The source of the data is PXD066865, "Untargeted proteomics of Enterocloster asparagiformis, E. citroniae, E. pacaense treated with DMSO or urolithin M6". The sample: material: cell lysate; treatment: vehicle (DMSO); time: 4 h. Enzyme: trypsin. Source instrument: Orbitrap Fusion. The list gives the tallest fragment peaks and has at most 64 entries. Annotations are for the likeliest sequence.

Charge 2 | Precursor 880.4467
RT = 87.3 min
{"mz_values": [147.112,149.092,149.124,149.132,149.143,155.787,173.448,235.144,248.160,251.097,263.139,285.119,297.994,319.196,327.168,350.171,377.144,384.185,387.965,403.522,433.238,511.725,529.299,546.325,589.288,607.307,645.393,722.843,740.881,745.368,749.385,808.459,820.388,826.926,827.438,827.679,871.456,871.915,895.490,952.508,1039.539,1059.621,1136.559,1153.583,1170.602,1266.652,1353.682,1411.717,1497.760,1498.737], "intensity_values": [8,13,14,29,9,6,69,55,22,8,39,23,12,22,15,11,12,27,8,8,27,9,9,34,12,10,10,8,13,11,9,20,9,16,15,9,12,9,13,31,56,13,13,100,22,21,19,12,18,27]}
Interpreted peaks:
- y1, 147.11
- a2, 235.14
- y2, 248.16
- b2, 263.14
- y3, 319.20
- b3, 350.17
- y4, 433.24
- y5-NH3, 529.30
- y5, 546.33
- b6-H2O, 589.29
- b6, 607.31
- y6, 645.39
- y15++, 749.39
- y7, 808.46
- y8, 895.49
- y9, 952.51
- y10, 1039.54
- y11-NH3, 1136.56
- y11, 1153.58
- y12, 1266.65
- y13, 1353.68
- y15, 1497.76
Match: VYSGSLNSGSYVLNATK (prob. 99%)
Precursor mass error: +0.0 ppm | Intensity explained: 56% | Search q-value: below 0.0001 | Measured neutral mass: 1758.879 Da